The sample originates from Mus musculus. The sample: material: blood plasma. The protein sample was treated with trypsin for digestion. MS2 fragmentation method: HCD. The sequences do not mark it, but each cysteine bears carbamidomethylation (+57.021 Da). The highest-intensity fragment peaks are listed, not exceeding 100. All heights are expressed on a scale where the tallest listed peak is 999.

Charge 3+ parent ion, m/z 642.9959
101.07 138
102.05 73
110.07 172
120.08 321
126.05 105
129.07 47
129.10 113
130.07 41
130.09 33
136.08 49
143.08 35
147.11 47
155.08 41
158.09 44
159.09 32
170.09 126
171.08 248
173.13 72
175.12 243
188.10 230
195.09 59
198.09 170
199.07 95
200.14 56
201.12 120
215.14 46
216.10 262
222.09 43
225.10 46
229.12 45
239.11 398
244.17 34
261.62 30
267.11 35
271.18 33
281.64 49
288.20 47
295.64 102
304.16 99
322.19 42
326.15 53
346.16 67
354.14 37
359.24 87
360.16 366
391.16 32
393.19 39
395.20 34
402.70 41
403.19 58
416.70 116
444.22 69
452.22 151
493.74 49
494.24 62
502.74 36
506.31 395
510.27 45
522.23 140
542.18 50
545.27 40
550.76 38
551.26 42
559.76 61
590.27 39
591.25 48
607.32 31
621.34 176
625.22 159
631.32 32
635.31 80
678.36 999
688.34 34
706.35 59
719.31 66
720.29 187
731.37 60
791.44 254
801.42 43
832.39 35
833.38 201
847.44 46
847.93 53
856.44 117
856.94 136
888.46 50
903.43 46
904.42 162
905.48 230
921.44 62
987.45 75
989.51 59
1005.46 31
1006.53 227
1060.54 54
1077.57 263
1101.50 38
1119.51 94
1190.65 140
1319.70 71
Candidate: QSPASHEIATNLGDFALR
Reliability: toss-up
Next best: QSPASHEIATNLGDFAIR [toss-up]
Mass alone cannot separate the I and L versions.
Fragment annotation (top candidate):
101.07  a1
102.05  E immonium
110.07  H immonium
120.08  F immonium
158.09  y1-NH3
175.12  y1
188.10  a2
198.09  b2-H2O
199.07  b2-NH3
216.10  b2
225.10  SH internal
239.11  HE-CO internal
267.11  HE internal
271.18  y2-NH3
288.20  y2
295.64  b6-H2O 2+
354.14  SHE internal
359.24  y3
360.16  b7-H2O 2+
391.16  GDFA internal
393.19  PASH internal
416.70  b8-H2O 2+
452.22  b9-H2O 2+
502.74  b10-H2O 2+
506.31  y4
522.23  PASHE internal
559.76  b11-H2O 2+
590.27  b6-H2O
591.25  b6-NH3
621.34  y5
635.31  PASHEI internal
678.36  y6
719.31  b7-H2O
720.29  b7-NH3
791.44  y7
832.39  b8-H2O
833.38  b8-NH3
847.44  y16-H2O 2+
847.93  y16-NH3 2+
856.44  y16 2+
856.94  y16 2+ iso1
888.46  y8-NH3
903.43  b9-H2O
904.42  b9-NH3
905.48  y8
921.44  b9
989.51  y9-NH3
1005.46  b10-NH3
1006.53  y9
1060.54  y10-NH3
1077.57  y10
1119.51  b11-NH3
1190.65  y11
1319.70  y12